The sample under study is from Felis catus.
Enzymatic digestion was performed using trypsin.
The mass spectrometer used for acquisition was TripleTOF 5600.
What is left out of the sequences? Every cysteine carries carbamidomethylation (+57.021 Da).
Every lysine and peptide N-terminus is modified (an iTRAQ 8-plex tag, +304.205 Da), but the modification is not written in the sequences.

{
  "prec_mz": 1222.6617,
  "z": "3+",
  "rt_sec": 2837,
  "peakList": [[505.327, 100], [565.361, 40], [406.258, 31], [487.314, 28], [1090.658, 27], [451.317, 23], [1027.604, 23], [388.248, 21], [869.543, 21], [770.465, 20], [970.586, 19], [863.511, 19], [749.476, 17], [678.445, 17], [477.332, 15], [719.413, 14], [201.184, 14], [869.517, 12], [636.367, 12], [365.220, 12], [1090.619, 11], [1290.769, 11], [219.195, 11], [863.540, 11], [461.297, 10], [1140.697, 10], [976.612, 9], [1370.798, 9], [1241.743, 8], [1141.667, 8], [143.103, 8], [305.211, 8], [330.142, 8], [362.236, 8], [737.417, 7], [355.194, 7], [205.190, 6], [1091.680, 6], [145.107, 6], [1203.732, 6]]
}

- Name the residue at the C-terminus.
  It is lysine (K).

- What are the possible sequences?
  TVPPAVTGITFLSGGQSEEEASINLNAINK (confidence 99%)

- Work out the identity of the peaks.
  451.317: y1
565.361: y2
678.445: y3
749.476: y4
863.511: y5
976.612: y6
1090.658: y7
1203.732: y8
1290.769: y9
406.258: b1
505.327: b2
770.465: b5
869.543: b6
970.586: b7
1027.604: b8
1140.697: b9
1241.743: b10
737.417: y11-NH3++
487.314: b2-H2O
1370.798: b11-H2O
477.332: a2
330.142: internal-SGGQ
365.220: internal-VPPA
305.211: cleaved tag

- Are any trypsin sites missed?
  No, none.

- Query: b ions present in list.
  b1, b2, b5, b6, b7, b8, b9 and b10.

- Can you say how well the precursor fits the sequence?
  The calculated m/z is 1222.6664, so the error is -3.8 ppm.

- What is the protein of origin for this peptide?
  Fructose-bisphosphate aldolase (ALDOA, A0ABI7ZTN8), residues 339 to 368.